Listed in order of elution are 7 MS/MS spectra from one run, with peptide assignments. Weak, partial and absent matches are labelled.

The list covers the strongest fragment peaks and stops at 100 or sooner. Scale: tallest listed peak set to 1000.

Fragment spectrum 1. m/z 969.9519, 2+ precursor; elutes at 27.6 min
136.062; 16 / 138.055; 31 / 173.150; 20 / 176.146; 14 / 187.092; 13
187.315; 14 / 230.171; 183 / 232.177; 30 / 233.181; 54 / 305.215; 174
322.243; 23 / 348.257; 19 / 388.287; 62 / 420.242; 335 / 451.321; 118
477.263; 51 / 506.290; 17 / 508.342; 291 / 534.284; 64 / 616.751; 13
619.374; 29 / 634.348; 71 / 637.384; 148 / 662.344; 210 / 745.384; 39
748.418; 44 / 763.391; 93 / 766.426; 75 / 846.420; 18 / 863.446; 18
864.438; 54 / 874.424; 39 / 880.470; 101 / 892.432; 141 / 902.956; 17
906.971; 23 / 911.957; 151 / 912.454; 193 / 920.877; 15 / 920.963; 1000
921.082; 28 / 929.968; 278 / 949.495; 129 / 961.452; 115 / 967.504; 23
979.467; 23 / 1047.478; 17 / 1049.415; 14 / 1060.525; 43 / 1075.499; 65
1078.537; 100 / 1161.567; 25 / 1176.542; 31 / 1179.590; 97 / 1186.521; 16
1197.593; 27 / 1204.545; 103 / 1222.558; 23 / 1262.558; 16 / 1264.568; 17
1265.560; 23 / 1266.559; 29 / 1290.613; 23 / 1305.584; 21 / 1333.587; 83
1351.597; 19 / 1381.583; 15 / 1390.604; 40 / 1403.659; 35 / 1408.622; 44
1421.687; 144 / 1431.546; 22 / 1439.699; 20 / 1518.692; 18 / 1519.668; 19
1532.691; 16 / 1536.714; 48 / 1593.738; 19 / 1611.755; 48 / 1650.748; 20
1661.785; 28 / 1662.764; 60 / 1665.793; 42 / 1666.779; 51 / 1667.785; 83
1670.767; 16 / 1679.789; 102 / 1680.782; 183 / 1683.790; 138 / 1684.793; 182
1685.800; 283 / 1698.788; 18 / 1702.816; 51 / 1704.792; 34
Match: (+304.21)-DGGQTES(+79.97)NEEGK(+304.21)
Assignment confidence: 99%
Chemical formula: C63[13C]14H126N17[15N]4O34P; Theoretical neutral mass: 1937.8865 Da; Precursor mass error: +1.4 ppm; Intensity explained: 54%; From protein: Ubiquitin-associated protein 2-like (UBAP2L, Q14157); Protein positions: 110-121
Assigned peaks: 451.321 is y1, 508.342 is y2, 637.384 is y3, 766.426 is y4, 880.470 is y5, 1047.478 is y6, 1519.668 is y11, 420.242 is b1, 477.263 is b2, 534.284 is b3, 662.344 is b4, 763.391 is b5, 892.432 is b6, 619.374 is y3-H2O, 748.418 is y4-H2O, 863.446 is y5-NH3, 949.495 is y6-H3PO4, 1078.537 is y7-H3PO4, 1179.590 is y8-H3PO4, 1421.687 is y11-H3PO4, 745.384 is b5-H2O, 874.424 is b6-H2O, 1075.499 is b8-H3PO4, 1204.545 is b9-H3PO4, 1333.587 is b10-H3PO4, 1390.604 is b11-H3PO4, 506.290 is a3, 634.348 is a4, 864.438 is a6, 920.963 is precursor-H3PO4 2+, 305.215 is intact tag

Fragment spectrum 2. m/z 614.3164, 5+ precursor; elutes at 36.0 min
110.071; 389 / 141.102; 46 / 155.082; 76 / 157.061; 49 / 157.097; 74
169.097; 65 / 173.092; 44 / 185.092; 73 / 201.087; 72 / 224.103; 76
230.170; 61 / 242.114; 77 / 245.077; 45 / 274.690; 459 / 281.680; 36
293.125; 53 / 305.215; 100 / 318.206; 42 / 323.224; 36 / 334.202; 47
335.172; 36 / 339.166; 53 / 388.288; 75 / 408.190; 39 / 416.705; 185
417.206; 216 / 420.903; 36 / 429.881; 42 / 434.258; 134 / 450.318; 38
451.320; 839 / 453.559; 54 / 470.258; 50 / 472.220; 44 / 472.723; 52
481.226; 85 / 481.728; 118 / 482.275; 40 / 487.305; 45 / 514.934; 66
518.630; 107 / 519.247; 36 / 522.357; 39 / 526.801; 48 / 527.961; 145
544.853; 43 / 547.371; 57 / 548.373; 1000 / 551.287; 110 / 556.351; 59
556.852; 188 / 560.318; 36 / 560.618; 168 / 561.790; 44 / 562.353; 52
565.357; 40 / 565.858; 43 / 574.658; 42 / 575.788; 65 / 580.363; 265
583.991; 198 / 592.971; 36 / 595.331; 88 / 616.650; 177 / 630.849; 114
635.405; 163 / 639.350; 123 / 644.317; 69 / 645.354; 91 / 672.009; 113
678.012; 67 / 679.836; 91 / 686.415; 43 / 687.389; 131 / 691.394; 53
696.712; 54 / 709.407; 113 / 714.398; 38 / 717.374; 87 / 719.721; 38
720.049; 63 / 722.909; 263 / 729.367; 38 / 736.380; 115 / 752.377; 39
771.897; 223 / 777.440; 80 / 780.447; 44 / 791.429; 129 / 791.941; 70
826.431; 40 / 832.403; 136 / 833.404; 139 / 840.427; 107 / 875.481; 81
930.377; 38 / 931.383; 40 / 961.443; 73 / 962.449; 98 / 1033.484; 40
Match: (+304.21)-RHS(+79.97)ASNLHALAHPAPSPGSC(+57.02)SPK(+304.21)
Assignment confidence: 90%
Could also be: (+304.21)-RHSAS(+79.97)NLHALAHPAPSPGSC(+57.02)SPK(+304.21), 10%
Same sequence; the site is what is uncertain.
Chemical formula: C116[13C]14H210N37[15N]4O40PS; Theoretical neutral mass: 3066.5468 Da; Precursor mass error: -0.4 ppm; Intensity explained: 57%; From protein: mRNA decay activator protein ZFP36L2 (ZFP36L2, P47974); Protein positions: 55-77
Assigned peaks, assuming the first: 451.320 is y1, 548.373 is y2, 274.690 is y2 2+, 635.405 is y3, 318.206 is y3 2+, 519.247 is b6 2+, 575.788 is b7 2+, 644.317 is b8 2+, 429.881 is b8 3+, 679.836 is b9 2+, 453.559 is b9 3+, 736.380 is b10 2+, 771.897 is b11 2+, 514.934 is b11 3+, 840.427 is b12 2+, 560.618 is b12 3+, 592.971 is b13 3+, 616.650 is b14 3+, 678.012 is b16 3+, 729.367 is b18 3+, 580.363 is b2-H2O, 334.202 is b3-H3PO4 2+, 470.258 is b6-H3PO4 2+, 526.801 is b7-H3PO4 2+, 595.331 is b8-H3PO4 2+, 630.849 is b9-H3PO4 2+, 687.389 is b10-H3PO4 2+, 722.909 is b11-H3PO4 2+, 875.481 is b14-H3PO4 2+, 141.102 is internal PA-CO, 155.082 is internal PG, 157.097 is internal PS-CO, 169.097 is internal PA, 185.092 is internal PS, 224.103 is internal SPG-H2O, 242.114 is internal SPG, 339.166 is internal PSPG, 110.071 is imm H, 305.215 is intact tag

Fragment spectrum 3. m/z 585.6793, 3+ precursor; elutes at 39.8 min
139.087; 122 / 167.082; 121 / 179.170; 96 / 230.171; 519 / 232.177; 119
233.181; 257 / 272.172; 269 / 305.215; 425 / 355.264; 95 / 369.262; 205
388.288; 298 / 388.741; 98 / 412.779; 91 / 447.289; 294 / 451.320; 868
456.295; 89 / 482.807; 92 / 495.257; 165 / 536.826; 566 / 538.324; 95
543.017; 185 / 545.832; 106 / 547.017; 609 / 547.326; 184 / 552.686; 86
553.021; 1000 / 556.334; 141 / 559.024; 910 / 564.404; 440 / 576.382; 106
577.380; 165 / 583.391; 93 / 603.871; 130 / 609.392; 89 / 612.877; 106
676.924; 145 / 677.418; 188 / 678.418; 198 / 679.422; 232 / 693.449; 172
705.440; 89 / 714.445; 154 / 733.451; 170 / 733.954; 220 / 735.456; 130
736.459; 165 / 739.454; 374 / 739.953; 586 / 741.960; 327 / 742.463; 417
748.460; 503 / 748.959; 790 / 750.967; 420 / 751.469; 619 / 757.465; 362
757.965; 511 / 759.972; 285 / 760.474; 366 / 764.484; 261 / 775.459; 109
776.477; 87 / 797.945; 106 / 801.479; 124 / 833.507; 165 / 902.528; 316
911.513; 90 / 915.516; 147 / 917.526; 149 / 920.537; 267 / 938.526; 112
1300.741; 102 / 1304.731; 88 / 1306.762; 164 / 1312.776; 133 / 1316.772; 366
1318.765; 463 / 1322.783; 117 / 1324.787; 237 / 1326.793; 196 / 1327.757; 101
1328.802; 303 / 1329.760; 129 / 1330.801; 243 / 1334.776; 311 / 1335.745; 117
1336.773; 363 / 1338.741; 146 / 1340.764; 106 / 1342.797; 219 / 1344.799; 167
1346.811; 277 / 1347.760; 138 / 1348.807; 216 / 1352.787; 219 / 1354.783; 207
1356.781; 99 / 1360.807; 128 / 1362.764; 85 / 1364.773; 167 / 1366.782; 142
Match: (+304.21)-K(+304.21)SS(+79.97)AELK(+304.21)
Assignment confidence: 98%
Chemical formula: C56[13C]21H135N12[15N]6O24P; Theoretical neutral mass: 1754.0161 Da; Precursor mass error: -0.0 ppm; Intensity explained: 19%; From protein: Dual specificity mitogen-activated protein kinase kinase 5 (MAP2K5, Q13163); Protein positions: 147-153
Assigned peaks: 451.320 is y1, 564.404 is y2, 693.449 is y3, 764.484 is y4, 369.262 is b1 2+, 412.779 is b2 2+, 833.507 is y5-H3PO4, 920.537 is y6-H3PO4, 447.289 is b3-H3PO4 2+, 482.807 is b4-H3PO4 2+, 547.326 is b5-H3PO4 2+, 603.871 is b6-H3PO4 2+, 553.021 is precursor-H3PO4 3+, 305.215 is intact tag

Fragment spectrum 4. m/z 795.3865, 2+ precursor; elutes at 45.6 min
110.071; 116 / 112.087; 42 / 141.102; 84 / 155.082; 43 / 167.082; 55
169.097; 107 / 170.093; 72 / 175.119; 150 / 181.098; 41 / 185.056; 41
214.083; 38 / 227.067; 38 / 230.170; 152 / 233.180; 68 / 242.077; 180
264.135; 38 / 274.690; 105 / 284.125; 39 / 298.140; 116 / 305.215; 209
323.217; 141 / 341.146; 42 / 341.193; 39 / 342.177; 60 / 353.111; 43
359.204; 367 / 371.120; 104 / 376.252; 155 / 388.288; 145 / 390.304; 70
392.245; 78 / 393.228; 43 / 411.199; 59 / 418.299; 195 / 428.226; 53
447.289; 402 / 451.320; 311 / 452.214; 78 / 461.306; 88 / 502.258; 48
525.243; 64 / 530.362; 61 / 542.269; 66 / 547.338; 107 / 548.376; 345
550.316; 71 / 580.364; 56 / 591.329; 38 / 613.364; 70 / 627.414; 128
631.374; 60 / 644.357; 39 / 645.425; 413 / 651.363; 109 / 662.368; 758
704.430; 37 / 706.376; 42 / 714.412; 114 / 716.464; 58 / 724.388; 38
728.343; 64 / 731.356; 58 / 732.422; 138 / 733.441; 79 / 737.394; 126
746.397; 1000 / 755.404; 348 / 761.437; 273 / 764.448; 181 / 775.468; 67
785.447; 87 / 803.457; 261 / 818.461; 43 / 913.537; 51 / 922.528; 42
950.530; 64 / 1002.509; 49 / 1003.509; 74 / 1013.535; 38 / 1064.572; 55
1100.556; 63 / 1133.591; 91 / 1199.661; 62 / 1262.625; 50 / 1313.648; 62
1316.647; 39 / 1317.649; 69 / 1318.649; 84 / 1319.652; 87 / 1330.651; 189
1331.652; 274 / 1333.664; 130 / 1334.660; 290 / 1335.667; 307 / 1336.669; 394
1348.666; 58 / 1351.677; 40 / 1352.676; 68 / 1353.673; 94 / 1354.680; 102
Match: (+304.21)-SSATLWNS(+79.97)PSR
Assignment confidence: 99%
Chemical formula: C59[13C]7H106N17[15N]2O24P; Theoretical neutral mass: 1588.7571 Da; Precursor mass error: +0.8 ppm; Intensity explained: 22%; From protein: MAP7 domain-containing protein 1 (MAP7D1, Q3KQU3); Protein positions: 273-283
Assigned peaks: 175.119 is y1, 359.204 is y3, 392.245 is b1, 550.316 is b3, 651.363 is b4, 764.448 is b5, 950.530 is b6, 1064.572 is b7, 341.193 is y3-H2O, 342.177 is y3-NH3, 428.226 is y4-H3PO4, 542.269 is y5-H3PO4, 728.343 is y6-H3PO4, 1100.556 is y10-H3PO4, 1133.591 is b8-H3PO4, 922.528 is a6, 746.397 is precursor-H3PO4 2+, 112.087 is imm R-NH3, 305.215 is intact tag

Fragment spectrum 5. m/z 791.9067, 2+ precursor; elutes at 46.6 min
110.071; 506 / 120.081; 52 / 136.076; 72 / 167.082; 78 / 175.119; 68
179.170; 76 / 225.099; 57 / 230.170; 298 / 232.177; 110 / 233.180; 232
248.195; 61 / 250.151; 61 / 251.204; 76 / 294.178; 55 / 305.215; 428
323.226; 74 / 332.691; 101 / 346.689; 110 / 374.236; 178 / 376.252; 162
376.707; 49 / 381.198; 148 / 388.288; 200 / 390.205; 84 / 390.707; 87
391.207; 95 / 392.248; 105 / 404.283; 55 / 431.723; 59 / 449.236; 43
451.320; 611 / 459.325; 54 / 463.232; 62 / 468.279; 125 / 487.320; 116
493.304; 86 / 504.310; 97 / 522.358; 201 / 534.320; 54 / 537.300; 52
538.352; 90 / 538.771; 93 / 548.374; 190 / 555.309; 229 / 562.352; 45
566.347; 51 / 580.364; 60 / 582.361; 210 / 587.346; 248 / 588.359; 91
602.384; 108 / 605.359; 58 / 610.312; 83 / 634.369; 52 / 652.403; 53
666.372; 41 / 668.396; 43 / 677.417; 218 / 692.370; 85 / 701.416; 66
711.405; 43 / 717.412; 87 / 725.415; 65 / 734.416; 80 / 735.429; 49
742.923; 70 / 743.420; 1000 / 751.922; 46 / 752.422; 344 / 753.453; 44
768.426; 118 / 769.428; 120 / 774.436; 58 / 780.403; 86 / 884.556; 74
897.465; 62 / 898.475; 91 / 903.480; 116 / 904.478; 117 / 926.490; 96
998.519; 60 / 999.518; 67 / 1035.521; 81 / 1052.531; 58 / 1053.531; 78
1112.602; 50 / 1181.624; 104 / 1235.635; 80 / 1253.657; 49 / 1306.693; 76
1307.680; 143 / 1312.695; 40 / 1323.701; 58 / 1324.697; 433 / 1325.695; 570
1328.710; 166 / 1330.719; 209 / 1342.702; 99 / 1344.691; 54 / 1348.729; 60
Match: (+304.21)-S(+79.97)LTEGEMK(+304.21)
Assignment confidence: 75%
Could also be: (+304.21)-SLT(+79.97)EGEMK(+304.21), 15%
Same sequence; the site is what is uncertain.
From protein: SAM and SH3 domain-containing protein 1 (SASH1, O94885); Protein positions: 387-394
Assigned peaks, assuming the first: 451.320 is y1, 582.361 is y2, 711.405 is y3, 768.426 is y4, 897.465 is y5, 449.236 is y5 2+, 998.519 is y6, 487.320 is b2-H3PO4, 717.412 is b4-H3PO4, 774.436 is b5-H3PO4, 903.480 is b6-H3PO4, 742.923 is precursor-H3PO4 2+, 305.215 is intact tag, 904.478 is b6-H3PO4 iso1, 999.518 is y6 iso1

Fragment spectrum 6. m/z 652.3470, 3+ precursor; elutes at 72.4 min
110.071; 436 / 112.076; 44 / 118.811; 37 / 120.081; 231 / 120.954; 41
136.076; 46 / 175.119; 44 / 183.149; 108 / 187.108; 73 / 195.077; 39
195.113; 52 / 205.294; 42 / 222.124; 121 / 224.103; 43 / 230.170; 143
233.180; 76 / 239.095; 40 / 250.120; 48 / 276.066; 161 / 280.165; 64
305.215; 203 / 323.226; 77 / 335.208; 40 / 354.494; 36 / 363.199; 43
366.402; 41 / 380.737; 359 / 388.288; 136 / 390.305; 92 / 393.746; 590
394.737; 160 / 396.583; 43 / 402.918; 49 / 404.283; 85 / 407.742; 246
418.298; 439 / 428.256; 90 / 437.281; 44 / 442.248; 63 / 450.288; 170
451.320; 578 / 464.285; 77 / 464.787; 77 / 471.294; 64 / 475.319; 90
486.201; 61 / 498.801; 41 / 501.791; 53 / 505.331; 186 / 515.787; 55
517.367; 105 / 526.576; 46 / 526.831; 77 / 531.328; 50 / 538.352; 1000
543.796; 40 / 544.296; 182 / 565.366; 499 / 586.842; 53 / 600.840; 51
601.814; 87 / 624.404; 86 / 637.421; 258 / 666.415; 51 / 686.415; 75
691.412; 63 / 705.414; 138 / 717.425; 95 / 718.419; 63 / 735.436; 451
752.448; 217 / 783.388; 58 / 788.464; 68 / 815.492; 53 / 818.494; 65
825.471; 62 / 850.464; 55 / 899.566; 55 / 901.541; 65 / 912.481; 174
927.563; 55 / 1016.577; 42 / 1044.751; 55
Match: (+304.21)-LFTS(+79.97)PLC(+57.02)DVSK(+304.21)
Assignment confidence: 99%
Chemical formula: C72[13C]14H142N15[15N]4O27PS; Theoretical neutral mass: 1954.0132 Da; Precursor mass error: +3.1 ppm; Intensity explained: 40%; From protein: Treslin (TICRR, Q7Z2Z1); Protein positions: 1311-1321
Assigned peaks: 451.320 is y1, 538.352 is y2, 637.421 is y3, 752.448 is y4, 912.481 is y5, 418.298 is b1, 565.366 is b2, 666.415 is b3, 735.436 is b4-H3PO4, 390.305 is a1, 486.201 is internal PLC(+57.02)D, 120.081 is imm F, 305.215 is intact tag

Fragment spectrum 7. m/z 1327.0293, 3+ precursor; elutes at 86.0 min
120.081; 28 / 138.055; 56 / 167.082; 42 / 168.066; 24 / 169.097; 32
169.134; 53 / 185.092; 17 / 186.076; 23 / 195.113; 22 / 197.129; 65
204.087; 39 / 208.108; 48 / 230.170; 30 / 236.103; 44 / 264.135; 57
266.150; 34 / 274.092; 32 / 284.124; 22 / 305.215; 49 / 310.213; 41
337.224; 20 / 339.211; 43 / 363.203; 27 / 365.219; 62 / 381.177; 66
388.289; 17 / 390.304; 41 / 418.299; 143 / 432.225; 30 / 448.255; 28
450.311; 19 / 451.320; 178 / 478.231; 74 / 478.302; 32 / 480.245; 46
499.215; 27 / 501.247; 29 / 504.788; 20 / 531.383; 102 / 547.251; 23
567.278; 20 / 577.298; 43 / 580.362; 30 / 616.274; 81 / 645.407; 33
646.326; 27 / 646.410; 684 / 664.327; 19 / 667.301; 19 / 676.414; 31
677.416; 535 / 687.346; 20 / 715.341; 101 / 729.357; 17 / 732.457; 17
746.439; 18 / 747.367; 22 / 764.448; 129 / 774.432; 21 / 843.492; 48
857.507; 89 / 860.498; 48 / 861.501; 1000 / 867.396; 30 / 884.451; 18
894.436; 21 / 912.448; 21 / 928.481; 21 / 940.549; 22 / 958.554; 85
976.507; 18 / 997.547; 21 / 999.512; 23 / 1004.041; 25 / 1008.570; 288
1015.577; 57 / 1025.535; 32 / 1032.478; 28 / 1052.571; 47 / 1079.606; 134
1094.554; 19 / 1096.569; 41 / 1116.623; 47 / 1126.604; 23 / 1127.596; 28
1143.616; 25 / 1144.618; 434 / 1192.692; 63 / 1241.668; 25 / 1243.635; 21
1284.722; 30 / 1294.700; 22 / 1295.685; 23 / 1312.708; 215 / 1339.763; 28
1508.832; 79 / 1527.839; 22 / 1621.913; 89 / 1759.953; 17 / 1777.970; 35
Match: (+304.21)-ILDPNTGEPAPVLSS(+79.97)PPPADVSTFLAFPSPEK(+304.21)
Assignment confidence: 80%
Could also be: (+304.21)-ILDPNTGEPAPVLS(+79.97)SPPPADVSTFLAFPSPEK(+304.21), 15%
Same sequence; the site is what is uncertain.
From protein: Ran GTPase-activating protein 1 (RANGAP1, P46060); Protein positions: 414-445
Assigned peaks, assuming the first: 451.320 is y1, 580.362 is y2, 677.416 is y3, 339.211 is y3 2+, 764.448 is y4, 861.501 is y5, 1008.570 is y6, 504.788 is y6 2+, 1079.606 is y7, 1192.692 is y8, 1339.763 is y9, 1527.839 is y11, 1004.041 is y16 2+, 1052.571 is y17 2+, 418.299 is b1, 531.383 is b2, 646.410 is b3, 857.507 is b5, 958.554 is b6, 1015.577 is b7, 1144.618 is b8, 1241.668 is b9, 1312.708 is b10, 1508.832 is b12, 1621.913 is b13, 746.439 is y4-H2O, 843.492 is y5-H2O, 940.549 is b6-H2O, 1126.604 is b8-H2O, 1127.596 is b8-NH3, 1294.700 is b10-H2O, 1295.685 is b10-NH3, 1777.970 is b15-H3PO4, 390.304 is a1, 1116.623 is a8, 167.082 is internal PS-H2O, 169.097 is internal PA, 169.134 is internal PV-CO, 185.092 is internal PS, 195.113 is internal PP, 197.129 is internal PV, 266.150 is internal PAP, 284.124 is internal GEP, 310.213 is internal PVL, 363.203 is internal PPPA, 365.219 is internal PAPV, 381.177 is internal PPAD, 478.231 is internal PPPAD, 478.302 is internal PAPVL, 480.245 is internal PPADV, 499.215 is internal PNTGE, 567.278 is internal PPADVS, 577.298 is internal PPPADV, 120.081 is imm F, 305.215 is intact tag

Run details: The sample comes from Homo sapiens. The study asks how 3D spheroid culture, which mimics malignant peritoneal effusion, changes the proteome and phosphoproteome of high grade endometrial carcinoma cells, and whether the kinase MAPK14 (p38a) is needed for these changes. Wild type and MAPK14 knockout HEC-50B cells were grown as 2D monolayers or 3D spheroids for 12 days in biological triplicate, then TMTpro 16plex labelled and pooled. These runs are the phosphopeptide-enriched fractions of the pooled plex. Experimental condition: strain: HEC-50B; material: cells; time: 12 days culture; extract: phosphopeptides (Fe-NTA enrichment); mixed conditions: wild type and MAPK14 knockout, 2D monolayer and 3D spheroid; fraction: 3. The proteins were cleaved with trypsin. How were the spectra acquired? On Orbitrap Exploris 480, using HCD.